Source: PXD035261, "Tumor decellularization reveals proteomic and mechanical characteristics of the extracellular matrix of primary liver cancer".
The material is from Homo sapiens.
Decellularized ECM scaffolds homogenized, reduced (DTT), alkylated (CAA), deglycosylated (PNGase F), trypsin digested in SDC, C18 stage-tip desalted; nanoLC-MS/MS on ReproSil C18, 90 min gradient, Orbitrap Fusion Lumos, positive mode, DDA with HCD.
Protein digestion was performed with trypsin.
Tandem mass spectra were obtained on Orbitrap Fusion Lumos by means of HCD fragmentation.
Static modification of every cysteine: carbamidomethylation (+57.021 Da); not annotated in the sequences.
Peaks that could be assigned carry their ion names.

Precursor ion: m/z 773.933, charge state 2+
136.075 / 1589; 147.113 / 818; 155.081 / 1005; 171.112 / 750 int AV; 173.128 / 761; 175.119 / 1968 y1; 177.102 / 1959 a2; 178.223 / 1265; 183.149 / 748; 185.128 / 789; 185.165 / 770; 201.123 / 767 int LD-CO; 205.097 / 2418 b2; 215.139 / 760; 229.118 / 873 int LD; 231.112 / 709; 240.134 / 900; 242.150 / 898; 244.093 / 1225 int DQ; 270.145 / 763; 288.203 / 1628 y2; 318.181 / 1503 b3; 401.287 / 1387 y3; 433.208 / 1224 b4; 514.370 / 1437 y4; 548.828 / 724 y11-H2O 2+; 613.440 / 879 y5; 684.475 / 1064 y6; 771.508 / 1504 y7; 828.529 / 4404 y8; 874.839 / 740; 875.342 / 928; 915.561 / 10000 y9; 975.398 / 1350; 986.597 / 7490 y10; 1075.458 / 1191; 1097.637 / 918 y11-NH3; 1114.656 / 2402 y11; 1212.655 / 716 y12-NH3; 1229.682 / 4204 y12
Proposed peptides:
1. GFLDQASGSAVLLLR 0.99
Mods: none
Backbone bonds with an ion: 13 of 14
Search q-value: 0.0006
Source protein: Collagen alpha-1(VIII) chain (COL8A1, P27658)
Order taken from the database: G1-F2